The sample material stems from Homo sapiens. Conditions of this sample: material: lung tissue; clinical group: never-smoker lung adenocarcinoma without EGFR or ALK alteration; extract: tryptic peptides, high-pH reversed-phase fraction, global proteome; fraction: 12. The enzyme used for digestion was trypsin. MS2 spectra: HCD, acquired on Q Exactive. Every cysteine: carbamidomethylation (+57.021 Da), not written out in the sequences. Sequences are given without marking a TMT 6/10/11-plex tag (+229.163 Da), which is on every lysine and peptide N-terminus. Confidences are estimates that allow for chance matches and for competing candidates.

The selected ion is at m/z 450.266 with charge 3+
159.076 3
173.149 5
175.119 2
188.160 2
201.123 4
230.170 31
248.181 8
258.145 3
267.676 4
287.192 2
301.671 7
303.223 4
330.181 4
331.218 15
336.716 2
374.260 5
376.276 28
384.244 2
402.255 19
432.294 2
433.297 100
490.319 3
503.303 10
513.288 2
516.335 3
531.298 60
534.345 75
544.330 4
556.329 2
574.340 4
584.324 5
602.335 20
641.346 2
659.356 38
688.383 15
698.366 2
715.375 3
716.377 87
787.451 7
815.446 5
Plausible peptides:
1. TAEAGGVTGK (high)
Chemical formula: C52[13C]8H103N13[15N]2O19
Monoisotopic mass: 1347.7764 Da
Protein: Poly [ADP-ribose] polymerase 1 (PARP1, P09874)
Location: 88-97
Protein's organism: Homo sapiens
Measured neutral mass: 1347.776 Da
Assignments: 159.076 int(TG) | 201.123 int(VT) | 230.170 cleaved tag | 258.145 int(GVT) | 267.676 y3²⁺ | 303.223 a1 | 331.218 b1 | 336.716 y5-H2O²⁺ | 374.260 a2 | 376.276 y1 | 384.244 b2-H2O | 402.255 b2 | 433.297 y2 | 503.303 a3 | 513.288 b3-H2O | 516.335 y3-H2O | 531.298 b3 | 534.345 y3 | 574.340 a4 | 584.324 b4-H2O | 602.335 b4 | 641.346 b5-H2O | 659.356 b5 | 688.383 a6 | 698.366 b6-H2O | 716.377 b6 | 787.451 a7 | 815.446 b7